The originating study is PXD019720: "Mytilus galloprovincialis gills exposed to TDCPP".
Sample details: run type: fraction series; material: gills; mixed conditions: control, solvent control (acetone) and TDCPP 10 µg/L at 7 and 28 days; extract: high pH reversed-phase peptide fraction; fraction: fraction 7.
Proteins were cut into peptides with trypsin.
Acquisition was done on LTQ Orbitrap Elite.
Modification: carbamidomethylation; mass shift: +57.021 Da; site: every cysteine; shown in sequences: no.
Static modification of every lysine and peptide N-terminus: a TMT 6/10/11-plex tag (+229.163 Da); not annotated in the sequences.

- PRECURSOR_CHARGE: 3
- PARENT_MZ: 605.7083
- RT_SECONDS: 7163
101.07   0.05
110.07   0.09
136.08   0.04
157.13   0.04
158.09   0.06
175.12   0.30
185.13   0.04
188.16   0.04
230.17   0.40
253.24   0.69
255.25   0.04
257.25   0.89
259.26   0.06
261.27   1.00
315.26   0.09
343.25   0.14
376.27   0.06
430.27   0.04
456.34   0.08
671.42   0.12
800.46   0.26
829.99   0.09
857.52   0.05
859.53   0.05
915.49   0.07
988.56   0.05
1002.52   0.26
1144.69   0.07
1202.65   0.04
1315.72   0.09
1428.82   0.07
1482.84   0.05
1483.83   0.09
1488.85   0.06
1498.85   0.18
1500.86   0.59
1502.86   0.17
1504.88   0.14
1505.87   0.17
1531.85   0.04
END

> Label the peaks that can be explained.
101.07 -> imm. Q, 158.09 -> y1-NH3, 175.12 -> y1, 230.17 -> tag ion, 315.26 -> a1, 343.25 -> b1, 430.27 -> y4, 456.34 -> b2, 671.42 -> y6, 800.46 -> y7, 915.49 -> y8, 1002.52 -> y9, 1144.69 -> b6

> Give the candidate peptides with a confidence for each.
#1 LLKSDEIQAAIR 0.99

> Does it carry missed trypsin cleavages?
1 found, after K3.